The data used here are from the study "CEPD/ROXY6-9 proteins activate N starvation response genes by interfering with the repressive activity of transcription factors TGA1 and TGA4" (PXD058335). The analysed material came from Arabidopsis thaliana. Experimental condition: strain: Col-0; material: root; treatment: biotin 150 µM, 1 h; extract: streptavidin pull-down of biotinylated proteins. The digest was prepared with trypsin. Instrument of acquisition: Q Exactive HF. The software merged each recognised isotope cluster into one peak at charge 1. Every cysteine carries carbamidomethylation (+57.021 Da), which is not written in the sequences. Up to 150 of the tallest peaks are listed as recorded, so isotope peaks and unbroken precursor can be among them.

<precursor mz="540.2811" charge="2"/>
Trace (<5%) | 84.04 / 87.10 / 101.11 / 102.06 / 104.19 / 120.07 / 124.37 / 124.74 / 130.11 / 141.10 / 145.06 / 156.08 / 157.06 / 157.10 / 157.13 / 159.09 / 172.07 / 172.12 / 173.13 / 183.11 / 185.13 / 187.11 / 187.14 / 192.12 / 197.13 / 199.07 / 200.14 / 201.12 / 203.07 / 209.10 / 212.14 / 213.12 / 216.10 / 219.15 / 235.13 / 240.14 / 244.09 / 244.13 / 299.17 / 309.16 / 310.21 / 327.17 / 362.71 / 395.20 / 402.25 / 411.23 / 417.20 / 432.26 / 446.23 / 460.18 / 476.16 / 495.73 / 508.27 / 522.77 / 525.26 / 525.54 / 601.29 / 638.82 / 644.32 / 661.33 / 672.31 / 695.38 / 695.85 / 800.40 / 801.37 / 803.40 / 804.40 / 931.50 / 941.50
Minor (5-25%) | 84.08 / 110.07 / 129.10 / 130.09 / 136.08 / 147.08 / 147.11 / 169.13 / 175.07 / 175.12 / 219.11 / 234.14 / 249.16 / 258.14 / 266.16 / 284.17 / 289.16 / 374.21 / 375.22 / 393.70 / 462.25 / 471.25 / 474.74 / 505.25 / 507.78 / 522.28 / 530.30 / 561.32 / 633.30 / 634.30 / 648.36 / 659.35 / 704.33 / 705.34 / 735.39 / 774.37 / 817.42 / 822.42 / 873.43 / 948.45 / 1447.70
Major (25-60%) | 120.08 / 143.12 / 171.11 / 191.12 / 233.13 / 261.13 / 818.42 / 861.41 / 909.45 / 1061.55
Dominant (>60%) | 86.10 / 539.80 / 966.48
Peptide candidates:
- LGSSSSVSLDK: confident
Formula: C44H78N12O19
Calculated mass: 1078.5506 Da
Intensity explained: 46%
Bond coverage: 10 of 10
Peak assignments: 84.08 = K-NH3 immonium; 86.10 = L/I immonium; 87.10 = L/I immonium M+1; 101.11 = K immonium; 129.10 = y1-H2O+; 130.09 = y1-NH3+; 130.11 = y1-H2O+ M+1; 143.12 = a2+; 145.06 = internal GS; 147.08 = internal SS-CO; 147.11 = y1+; 157.06 = internal SS-H2O; 171.11 = b2+; 172.12 = b2+ M+1; 173.13 = internal SL-CO; 175.07 = internal SS; 183.11 = internal SL-H2O; 187.11 = internal SV; 201.12 = internal SL; 240.14 = b3-H2O+; 244.13 = y2-H2O+; 258.14 = b3+; 327.17 = b4-H2O+; 375.22 = y3+; 446.23 = y9-H2O++; 462.25 = y4+; 474.74 = y10-H2O++; 561.32 = y5+; 648.36 = y6+; 705.34 = b8+; 735.39 = y7+; 804.40 = y8-H2O+; 818.42 = b9+; 822.42 = y8+; 909.45 = y9+; 948.45 = y10-H2O+; 966.48 = y10+